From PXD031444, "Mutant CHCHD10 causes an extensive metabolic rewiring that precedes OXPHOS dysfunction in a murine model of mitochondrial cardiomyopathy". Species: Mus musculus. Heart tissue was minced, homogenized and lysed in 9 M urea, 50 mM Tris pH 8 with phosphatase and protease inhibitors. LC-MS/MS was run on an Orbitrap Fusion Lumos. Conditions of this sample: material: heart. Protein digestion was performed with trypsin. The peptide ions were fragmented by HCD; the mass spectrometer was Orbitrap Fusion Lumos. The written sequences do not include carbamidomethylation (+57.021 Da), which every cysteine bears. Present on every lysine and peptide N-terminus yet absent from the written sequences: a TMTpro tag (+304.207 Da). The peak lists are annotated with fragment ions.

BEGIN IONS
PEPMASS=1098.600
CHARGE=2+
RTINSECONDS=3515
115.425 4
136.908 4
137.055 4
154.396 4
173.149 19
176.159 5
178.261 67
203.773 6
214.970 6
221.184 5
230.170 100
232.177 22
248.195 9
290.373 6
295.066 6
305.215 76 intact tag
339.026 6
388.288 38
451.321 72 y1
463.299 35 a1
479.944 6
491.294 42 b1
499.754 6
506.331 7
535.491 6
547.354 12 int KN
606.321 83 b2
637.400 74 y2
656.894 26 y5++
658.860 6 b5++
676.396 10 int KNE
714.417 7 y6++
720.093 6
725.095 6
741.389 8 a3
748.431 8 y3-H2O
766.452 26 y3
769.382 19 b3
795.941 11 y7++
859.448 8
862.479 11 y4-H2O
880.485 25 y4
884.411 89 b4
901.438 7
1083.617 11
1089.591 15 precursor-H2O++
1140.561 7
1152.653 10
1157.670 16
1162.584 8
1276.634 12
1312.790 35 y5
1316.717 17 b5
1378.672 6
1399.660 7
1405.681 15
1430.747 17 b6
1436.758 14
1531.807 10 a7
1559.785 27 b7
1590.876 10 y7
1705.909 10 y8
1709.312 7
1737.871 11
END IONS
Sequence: WDYDKNEWK
Assignment confidence: almost certain
Alternative assignments: none in contention
Elemental formula: C84[13C]21H153N17[15N]6O27
Intensity explained: 62%
Bonds covered: 8 of 8
Protein's organism: Mus musculus
Measured neutral mass: 2195.185 Da
Stretches of unproven order: none